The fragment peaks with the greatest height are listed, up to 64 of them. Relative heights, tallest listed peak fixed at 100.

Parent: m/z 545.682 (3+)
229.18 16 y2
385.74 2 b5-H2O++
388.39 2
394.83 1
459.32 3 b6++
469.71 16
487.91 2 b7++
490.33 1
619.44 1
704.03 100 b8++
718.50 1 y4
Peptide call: [+304.2071]-AVISLEGK[+304.2071]PL [60%]; alternatively anything else [40%]
Neutral mass: 1634.024 Da

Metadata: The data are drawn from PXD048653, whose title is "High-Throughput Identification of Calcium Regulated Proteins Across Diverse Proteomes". In terms of species, the sample is from Homo sapiens. Recorded for this sample: strain: HEK293T; material: cell lysate, soluble fraction after heating; treatment: thermal gradient 42-62 °C (PISA); fraction: 2. Digestion: trypsin. MS2 spectra: CID, acquired on Orbitrap Eclipse. Expect fragment mass errors of up to 0.5 m/z.